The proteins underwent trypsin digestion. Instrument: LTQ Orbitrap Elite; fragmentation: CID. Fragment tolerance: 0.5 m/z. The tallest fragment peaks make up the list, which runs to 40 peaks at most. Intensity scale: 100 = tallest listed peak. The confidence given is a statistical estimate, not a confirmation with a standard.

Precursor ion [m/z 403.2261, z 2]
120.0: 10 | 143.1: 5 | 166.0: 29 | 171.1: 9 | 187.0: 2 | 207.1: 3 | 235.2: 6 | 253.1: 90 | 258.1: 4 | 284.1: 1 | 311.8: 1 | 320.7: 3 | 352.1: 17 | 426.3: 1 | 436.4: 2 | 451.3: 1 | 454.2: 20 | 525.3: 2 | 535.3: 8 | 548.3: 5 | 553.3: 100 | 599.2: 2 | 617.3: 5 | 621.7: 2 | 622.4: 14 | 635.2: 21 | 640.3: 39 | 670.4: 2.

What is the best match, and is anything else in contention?
AVSPVVSF (99%)

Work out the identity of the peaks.
553.3 b6, 253.1 y2, 640.3 b7, 166.0 y1, 635.2 y6, 454.2 b5, 352.1 y3, 622.4 b7-H2O, 120.0 Imm-F, 171.1 b2, 535.3 b6-H2O, 235.2 y2-H2O, 548.3 y5, 143.1 a2, 617.3 y6-H2O, 258.1 b3

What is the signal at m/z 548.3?
Identity of m/z 548.3: y5 - the last 5 residues (PVVSF), charge 1+.

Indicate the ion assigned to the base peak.
m/z 553.3 is assigned as b6, that is, the first 6 residues (AVSPVV), charge 1+.

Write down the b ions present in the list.
b2, b3, b5, b6 and b7.

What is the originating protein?
Lipoprotein (MXAN_2710, Q1D8U6, Myxococcus xanthus), residues 137 to 144.